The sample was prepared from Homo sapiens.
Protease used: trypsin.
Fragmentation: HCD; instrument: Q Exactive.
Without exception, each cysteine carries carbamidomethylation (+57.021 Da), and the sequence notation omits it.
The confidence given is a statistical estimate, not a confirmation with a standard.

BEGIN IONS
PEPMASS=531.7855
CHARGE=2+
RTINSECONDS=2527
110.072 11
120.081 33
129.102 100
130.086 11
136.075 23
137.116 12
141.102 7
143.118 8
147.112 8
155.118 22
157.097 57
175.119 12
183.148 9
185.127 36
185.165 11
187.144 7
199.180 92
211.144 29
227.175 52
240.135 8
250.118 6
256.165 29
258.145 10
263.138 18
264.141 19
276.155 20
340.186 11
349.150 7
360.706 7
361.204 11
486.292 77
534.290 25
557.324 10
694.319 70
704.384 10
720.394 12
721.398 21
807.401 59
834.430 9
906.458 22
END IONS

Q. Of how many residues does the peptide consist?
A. It has 9 residues.

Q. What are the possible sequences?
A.
#1 GVVLCTFTR[Label:13C(6)15N(4)]	0.99

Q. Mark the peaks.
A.
120.081  immonium F
129.102  a2
157.097  b2
185.127  y1
256.165  b3
534.290  y4
694.319  y5
807.401  y6

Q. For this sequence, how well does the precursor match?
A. The theoretical m/z is 531.7856, which gives an error of -0.3 ppm.